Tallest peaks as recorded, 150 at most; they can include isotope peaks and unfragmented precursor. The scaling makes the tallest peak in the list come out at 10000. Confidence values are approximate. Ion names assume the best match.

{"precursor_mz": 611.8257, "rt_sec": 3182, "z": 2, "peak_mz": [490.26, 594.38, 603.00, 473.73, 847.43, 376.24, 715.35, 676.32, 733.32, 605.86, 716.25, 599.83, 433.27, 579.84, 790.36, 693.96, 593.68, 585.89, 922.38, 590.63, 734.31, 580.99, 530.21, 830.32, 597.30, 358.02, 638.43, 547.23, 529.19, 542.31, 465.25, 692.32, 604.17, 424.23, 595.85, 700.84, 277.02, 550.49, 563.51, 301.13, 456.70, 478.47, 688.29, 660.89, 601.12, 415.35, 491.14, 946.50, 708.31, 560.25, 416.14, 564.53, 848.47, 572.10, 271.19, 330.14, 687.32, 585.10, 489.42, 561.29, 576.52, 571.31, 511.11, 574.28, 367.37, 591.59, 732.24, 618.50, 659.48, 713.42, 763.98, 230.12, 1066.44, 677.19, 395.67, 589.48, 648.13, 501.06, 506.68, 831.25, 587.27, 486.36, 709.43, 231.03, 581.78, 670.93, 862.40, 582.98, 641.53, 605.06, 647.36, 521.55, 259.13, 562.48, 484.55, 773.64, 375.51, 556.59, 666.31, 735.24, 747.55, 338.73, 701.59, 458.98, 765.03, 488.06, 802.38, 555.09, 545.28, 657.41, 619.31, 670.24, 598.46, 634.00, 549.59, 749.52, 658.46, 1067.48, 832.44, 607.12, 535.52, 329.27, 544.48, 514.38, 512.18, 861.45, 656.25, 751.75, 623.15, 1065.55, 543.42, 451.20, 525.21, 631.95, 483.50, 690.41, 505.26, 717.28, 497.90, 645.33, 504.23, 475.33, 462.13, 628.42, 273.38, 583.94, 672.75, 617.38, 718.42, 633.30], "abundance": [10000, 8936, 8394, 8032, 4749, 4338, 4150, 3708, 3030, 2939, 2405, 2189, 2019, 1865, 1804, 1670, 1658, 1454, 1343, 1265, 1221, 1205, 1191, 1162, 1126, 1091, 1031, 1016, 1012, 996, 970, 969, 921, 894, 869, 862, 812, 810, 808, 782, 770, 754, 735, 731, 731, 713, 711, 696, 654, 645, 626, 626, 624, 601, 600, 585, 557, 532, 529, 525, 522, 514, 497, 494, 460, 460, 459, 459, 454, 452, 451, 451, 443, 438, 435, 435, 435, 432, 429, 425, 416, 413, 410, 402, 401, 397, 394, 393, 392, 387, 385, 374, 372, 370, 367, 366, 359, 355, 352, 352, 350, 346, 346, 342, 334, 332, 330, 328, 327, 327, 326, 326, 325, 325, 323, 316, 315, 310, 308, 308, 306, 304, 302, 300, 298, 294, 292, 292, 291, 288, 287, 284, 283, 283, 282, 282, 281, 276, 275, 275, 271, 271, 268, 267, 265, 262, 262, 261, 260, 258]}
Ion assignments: y_2 at 490.26 | y_3 at 676.32 | y_4 at 790.36 | y_5 at 847.43 | y_5++ at 424.23 | y_6 at 946.50 | y_6++ at 473.73 | b_2 at 277.02 | b_4 at 433.27 | b_5 at 547.23 | b_6 at 733.32 | b_2-H2O at 259.13 | b_3-H2O at 358.02 | b_5-H2O at 529.19 | b_5-NH3 at 530.21 | b_6-H2O at 715.35 | y_1 or b_3 at 376.24 | b_7-NH3 or y_5-NH3 at 830.32 | precursor-H2O++ at 603.00 | y_2 isotope at 491.14 | y_3 isotope at 677.19 | b_6 isotope at 734.31 | y_5 isotope at 848.47
Candidate peptides:
1. EFVGNWNK[TMT6plex] [99%]
Molecular formula: C54[13C]4H84N13[15N]O15 | Bonds covered: 5 of 7 | From protein: Lactadherin (MFGE8, Q08431) | Observed mass: 1221.637 Da | Order not fixed by the main ion series: E1-F2, N7-K8

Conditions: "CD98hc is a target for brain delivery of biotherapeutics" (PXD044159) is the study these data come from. The specimen is from Homo sapiens. The study engineers an Fc-based transport vehicle binding CD98hc (SLC3A2) to carry antibodies across the blood-brain barrier, and characterises its kinetics and biodistribution in knock-in mice and cynomolgus monkeys. These runs are TMT-multiplexed proteomics of isolated brain vessels (capillaries), likely used to profile membrane transporter targets such as CD98hc at the blood-brain barrier. The runs are two TMT sets, each split into 8 high-pH fractions. Proteins were digested with trypsin. Instrument and fragmentation method: Orbitrap Fusion, CID. MS2 resolution: low (0.5 m/z tolerance).